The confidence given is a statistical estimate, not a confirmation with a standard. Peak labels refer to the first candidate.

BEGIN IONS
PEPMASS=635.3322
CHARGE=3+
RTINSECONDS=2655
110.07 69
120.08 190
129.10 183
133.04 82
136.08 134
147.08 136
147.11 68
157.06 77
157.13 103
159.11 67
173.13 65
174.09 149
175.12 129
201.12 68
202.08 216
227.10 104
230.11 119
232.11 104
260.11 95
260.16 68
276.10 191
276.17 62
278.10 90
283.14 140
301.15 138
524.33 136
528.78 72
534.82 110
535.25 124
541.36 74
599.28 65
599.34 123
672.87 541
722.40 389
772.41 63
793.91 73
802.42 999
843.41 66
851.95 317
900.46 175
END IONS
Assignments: {"y1 +R": 175.12, "y4 +PLR": 541.36, "y9 2+": 534.82, "y10 2+ +E": 599.34, "y11 2+ +F": 672.87, "y12 2+ +V": 722.40, "y13 2+ +C[+57.0215]": 802.42, "y14 2+ +V": 851.95, "b2 +NS": 202.08, "b3 +V": 301.15, "y4-NH3": 524.33, "y13-NH3 2+": 793.91, "b3-H2O": 283.14, "a2": 174.09, "int(VC[+57.0215]-CO)": 232.11, "int(VC[+57.0215])": 260.11, "imm F": 120.08, "imm C(cam)": 133.04}
Putative peptide: NSVC[+57.0215]VFEQNTAIPLRR
Est. probability: 0.99
Also possible: -
Modified residues: carbamidomethylation on C4 | Calculated mass: 1902.9734 Da | Mass error: +0.7 ppm | Share of listed intensity explained: 65% | Backbone bonds with an ion: 8 of 15 | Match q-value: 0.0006 | From protein: Amine oxidase (LOC116308551, A0A6P8J5B0) | Observed mass: 1902.975 Da

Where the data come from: This sample is of Actinia fragacea origin. Proteolysis: trypsin. Mass spectrometer: Q Exactive HF.